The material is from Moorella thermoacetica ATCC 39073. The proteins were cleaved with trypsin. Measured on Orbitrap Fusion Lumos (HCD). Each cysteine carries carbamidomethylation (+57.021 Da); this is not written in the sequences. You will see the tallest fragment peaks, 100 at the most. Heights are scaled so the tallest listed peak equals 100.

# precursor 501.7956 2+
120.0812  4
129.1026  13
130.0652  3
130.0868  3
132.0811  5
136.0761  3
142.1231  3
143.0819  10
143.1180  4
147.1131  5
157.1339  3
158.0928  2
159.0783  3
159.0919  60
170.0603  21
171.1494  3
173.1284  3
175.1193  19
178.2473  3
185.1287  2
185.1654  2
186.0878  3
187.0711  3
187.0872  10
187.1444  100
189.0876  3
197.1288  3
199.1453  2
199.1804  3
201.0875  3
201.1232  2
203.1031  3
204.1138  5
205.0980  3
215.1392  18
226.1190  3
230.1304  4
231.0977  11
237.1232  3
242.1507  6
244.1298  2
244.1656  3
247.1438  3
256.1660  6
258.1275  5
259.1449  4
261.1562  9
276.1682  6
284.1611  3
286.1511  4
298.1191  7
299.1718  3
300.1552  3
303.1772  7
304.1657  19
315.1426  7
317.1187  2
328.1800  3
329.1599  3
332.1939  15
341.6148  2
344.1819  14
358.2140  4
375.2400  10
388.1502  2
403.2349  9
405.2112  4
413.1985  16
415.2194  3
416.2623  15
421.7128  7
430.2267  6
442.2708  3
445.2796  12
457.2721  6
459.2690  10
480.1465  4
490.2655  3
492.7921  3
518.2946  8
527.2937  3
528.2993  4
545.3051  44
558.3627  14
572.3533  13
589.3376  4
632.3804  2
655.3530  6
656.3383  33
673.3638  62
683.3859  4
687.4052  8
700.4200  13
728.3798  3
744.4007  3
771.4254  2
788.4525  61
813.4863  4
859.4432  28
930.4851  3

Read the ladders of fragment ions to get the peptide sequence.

The neutral mass calculated from the precursor m/z 501.7956 and charge 2+ is 1001.577 Da.

y ladder, read from the C-terminal end, beginning with water plus a proton (19.018):
y1 147.1131: +128.0953 = K
y2 261.1562: +114.0431 = N
y3 332.1939: +71.0377 = A
y4 445.2796: +113.0857 = L/I
y5 558.3627: +113.0831 = L/I
y6 687.4052: +129.0425 = E
y7 788.4525: +101.0473 = T
What remains between the final y ion and the whole peptide (MH+)? 214.13 = possibly L/I + T (order not shown)

Together the steps give (214.13 Da)TELLANK, with each open stretch written as its mass. L is written for L/I.

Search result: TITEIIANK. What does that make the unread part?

The gap of 214.13 is TI, calculated 214.132.
The peptide's calculated mass is 1001.576 Da.

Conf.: 0.99
Ions assigned: 129.1026 is y1-H2O; 130.0868 is y1-NH3; 147.1131 is y1; 187.1444 is a2; 197.1288 is b2-H2O; 215.1392 is b2; 244.1298 is y2-NH3; 261.1562 is y2; 299.1718 is internal IAN; 332.1939 is y3; 344.1819 is internal ITE; 442.2708 is y8-H2O²⁺; 445.2796 is y4; 492.7921 is parent-H2O²⁺; 558.3627 is y5; 687.4052 is y6; 771.4254 is y7-NH3; 788.4525 is y7
Likely interfering peptide: AAWQELQR, charge 2, m/z 501.26; its peaks: 143.0819 is b2; 175.1193 is y1; 303.1772 is y2; 329.1599 is b3; 416.2623 is y3; 545.3051 is y4; 673.3638 is y5; 859.4432 is y6; 930.4851 is y7